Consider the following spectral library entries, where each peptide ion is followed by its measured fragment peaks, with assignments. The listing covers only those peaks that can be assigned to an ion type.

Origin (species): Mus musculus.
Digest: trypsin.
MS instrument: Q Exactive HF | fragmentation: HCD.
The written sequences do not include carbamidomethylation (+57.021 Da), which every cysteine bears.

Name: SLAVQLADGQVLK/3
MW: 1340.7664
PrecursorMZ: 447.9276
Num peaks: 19
129.102 67 y1-H2O
130.086 35 y1-NH3
147.112 63 y1
173.128 100 a2
183.112 10 b2-H2O
201.123 75 b2
242.184 6 y2-H2O
260.196 39 y2
272.157 78 b3
285.155 7 int. GQV
299.170 11 int. AVQ
301.112 47 int. DGQ
343.232 8 a4
359.264 9 y3
371.227 19 b4
400.180 10 int. DGQV
544.341 23 y5
659.373 38 y6
730.408 25 y7
Estimated confidence: confident

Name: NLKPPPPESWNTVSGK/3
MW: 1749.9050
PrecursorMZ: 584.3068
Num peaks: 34
129.102 100 y1-H2O
130.086 33 y1-NH3
147.113 30 y1
159.091 50 immonium W
186.123 13 y2-H2O
195.112 21 int. PP
200.139 76 a2
204.134 21 y2
216.097 9 int. NT
227.101 14 int. PE
227.144 12 b4++
228.133 26 b2
246.123 12 int. SW-CO
274.117 13 int. SW
275.671 43 b5++
291.165 58 y3
323.208 23 int. KPP
324.197 20 b6++
339.202 58 b3-NH3
356.230 20 b3
390.234 17 y4
436.254 14 b4-NH3
453.281 80 b4
491.279 20 y5
518.258 18 int. PPPPE
550.334 39 b5
588.290 10 y6-NH3
601.297 11 y11++
605.323 41 y6
791.399 14 y7
878.433 31 y8
1007.469 13 y9
1104.530 33 y10
1201.576 9 y11
Estimated confidence: confident

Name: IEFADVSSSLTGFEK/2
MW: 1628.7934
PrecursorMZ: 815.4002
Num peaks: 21
120.081 58 immonium F
129.102 21 y1-H2O
147.113 12 y1
215.138 73 a2
243.133 100 b2
258.144 14 y2-H2O
286.139 9 int. ADV
334.139 41 int. FAD
390.201 19 b3
423.221 9 y3
480.245 26 y4
576.265 9 b5
581.292 31 y5
694.378 12 y6
781.408 16 y7
868.436 24 y8
955.471 81 y9
1054.549 25 y10
1169.568 36 y11
1240.606 27 y12
1387.674 26 y13
Estimated confidence: confident

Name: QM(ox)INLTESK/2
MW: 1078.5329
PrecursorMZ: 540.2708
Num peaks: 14
129.102 100 y1-H2O
130.086 39 y1-NH3
147.112 51 y1
212.102 7 b2-CH4SO
216.136 7 y2-H2O
234.144 60 y2
259.073 45 b2-NH3
345.176 19 y3-H2O
363.187 9 y3
464.233 27 y4
531.264 10 prec-H2O++
577.318 7 y5
691.360 27 y6
804.442 9 y7
Estimated confidence: confident

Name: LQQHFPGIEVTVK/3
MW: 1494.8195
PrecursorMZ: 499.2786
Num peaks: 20
120.081 100 immonium F
129.102 32 y1-H2O
130.086 25 y1-NH3
147.112 34 y1
242.148 15 b2
245.131 49 b4-H2O++
246.181 16 y2
268.164 8 int. PGI
300.155 9 int. GIE
347.229 20 y3
397.208 22 int. PGIE
413.191 10 int. QHF
421.756 12 y8++
446.296 14 y4
479.271 10 a4
507.267 15 b4
575.336 15 y5
654.344 11 b5
745.439 17 y7
842.497 37 y8
Estimated confidence: confident